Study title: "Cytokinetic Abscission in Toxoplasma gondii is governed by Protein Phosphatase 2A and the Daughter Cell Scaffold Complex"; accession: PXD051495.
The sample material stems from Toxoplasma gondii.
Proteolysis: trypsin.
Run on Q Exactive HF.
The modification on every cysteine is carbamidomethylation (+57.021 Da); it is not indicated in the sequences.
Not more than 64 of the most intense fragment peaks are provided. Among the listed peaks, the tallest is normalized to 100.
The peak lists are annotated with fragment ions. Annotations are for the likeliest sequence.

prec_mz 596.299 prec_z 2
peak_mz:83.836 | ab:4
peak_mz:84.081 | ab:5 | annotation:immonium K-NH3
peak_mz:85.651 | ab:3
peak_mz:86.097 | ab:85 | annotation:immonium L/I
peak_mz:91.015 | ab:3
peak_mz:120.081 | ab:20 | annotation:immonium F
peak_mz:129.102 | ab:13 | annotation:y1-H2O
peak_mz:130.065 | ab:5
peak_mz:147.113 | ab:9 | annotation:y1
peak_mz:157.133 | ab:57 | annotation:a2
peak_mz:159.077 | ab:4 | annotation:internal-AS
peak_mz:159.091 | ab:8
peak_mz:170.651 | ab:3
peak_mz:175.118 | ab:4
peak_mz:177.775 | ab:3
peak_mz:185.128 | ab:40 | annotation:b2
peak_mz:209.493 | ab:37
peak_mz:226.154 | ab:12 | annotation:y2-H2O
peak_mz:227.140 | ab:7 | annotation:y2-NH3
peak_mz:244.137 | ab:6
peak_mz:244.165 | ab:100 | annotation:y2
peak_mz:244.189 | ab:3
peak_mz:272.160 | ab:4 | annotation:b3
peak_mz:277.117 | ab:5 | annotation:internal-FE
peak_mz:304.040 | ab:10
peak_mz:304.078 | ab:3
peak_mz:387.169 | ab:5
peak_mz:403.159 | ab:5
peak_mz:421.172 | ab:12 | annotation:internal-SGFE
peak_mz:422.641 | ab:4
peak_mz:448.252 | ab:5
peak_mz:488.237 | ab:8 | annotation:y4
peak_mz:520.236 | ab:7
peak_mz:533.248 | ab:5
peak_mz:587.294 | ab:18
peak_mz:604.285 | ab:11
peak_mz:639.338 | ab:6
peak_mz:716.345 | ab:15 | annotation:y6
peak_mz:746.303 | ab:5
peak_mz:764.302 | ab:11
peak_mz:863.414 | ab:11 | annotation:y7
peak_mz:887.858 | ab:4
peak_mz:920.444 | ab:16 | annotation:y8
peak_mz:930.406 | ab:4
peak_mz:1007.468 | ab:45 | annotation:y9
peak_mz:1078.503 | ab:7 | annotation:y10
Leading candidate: LASGFEVEDPK
Match probability: 0.99
Formula: C53H82N12O19
Monoisotopic mass: 1190.5819 Da
Intensity explained: 72%
Protein: Heat shock protein 90, putative (TGME49_244560, A0A125YHZ8)
Location: 769-779
Order not fixed by the main ion series: E6-V7, E8-D9